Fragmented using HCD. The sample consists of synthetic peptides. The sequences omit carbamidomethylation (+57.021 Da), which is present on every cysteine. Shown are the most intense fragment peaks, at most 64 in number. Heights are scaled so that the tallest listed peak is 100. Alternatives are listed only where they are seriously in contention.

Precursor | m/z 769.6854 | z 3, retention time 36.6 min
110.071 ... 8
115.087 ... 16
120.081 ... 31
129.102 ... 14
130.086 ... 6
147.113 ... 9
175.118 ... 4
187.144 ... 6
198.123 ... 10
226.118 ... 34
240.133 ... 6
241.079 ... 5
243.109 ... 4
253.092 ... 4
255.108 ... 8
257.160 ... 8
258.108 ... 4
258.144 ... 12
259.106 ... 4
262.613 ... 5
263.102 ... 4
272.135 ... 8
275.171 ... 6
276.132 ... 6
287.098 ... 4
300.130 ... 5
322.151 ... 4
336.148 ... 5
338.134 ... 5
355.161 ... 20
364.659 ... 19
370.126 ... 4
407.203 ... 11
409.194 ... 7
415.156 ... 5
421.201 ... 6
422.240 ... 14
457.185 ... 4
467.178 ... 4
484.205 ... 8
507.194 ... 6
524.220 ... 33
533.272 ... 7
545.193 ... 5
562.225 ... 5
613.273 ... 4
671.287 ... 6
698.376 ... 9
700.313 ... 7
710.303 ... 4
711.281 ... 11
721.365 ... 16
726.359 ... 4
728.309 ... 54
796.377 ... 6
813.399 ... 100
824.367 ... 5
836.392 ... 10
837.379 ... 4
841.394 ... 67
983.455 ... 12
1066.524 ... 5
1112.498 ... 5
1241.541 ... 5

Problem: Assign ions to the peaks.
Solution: 813.40: a(7) | 841.39: b(7) | 728.31: b(6) | 226.12: internal PQ | 524.22: b(4) | 120.08: immonium F | 355.16: internal PQE | 364.66: b(6)++ | 721.37: y(6) | 129.10: y(1)-H2O | 422.24: y(3) | 258.14: y(2)-NH3 | 983.46: y(8) | 711.28: b(6)-NH3 | 836.39: y(7) | 198.12: internal PQ-CO | 147.11: y(1) | 272.14: b(2) | 110.07: immonium H | 484.21: internal PQEE | 257.16: y(2)-H2O | 255.11: b(2)-NH3 | 700.31: a(6) | 533.27: y(4)-NH3 | 409.19: b(3) | 671.29: b(5) | 507.19: b(4)-NH3 | 130.09: y(1)-NH3 | 275.17: y(2) | 421.20: b(7)++ | 276.13: internal QF | 1241.54: y(10) | 262.61: b(4)++ | 336.15: b(5)++ | 1112.50: y(9) | 824.37: b(7)-NH3 | 300.13: internal GNQ | 415.16: internal DGNQ | 287.10: internal DGN | 710.30: b(6)-H2O | 457.19: internal HDFG | 258.11: internal QE | 243.11: internal NQ | 263.10: internal DF | 253.09: internal HD

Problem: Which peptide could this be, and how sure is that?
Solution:
* DRHDFGLPQEEFDGNQFQK: 0.99

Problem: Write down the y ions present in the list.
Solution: y1, y2, y3, y6, y7, y8, y9 and y10.

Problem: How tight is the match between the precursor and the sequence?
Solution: We calculate m/z 769.6857, so the error is -0.4 ppm.

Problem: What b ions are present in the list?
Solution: b2, b3, b4, b5, b6 and b7.

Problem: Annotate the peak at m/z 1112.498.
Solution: m/z 1112.498 is y(9): the last 9 residues (EFDGNQFQK), charge 1+.